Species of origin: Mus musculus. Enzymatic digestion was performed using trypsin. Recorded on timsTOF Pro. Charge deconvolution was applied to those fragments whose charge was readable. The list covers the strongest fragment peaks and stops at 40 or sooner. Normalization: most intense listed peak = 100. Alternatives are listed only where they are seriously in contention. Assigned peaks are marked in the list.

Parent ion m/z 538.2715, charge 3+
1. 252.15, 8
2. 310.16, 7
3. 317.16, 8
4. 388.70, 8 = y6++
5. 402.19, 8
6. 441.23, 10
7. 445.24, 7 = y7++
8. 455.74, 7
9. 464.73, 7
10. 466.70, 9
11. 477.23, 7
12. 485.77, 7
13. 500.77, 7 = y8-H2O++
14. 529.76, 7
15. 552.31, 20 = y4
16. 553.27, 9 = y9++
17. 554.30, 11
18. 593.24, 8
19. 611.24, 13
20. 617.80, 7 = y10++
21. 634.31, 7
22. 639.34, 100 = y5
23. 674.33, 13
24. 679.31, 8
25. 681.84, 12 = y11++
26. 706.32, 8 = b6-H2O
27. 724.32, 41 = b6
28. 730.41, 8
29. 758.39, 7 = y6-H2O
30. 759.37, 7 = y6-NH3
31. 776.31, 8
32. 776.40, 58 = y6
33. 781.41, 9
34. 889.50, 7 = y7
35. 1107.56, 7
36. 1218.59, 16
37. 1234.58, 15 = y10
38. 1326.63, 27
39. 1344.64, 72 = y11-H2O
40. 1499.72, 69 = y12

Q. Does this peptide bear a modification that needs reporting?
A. No, none.

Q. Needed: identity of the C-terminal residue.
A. R = arginine.

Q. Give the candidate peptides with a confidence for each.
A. IHQESELHSYLTR - near certain, 99%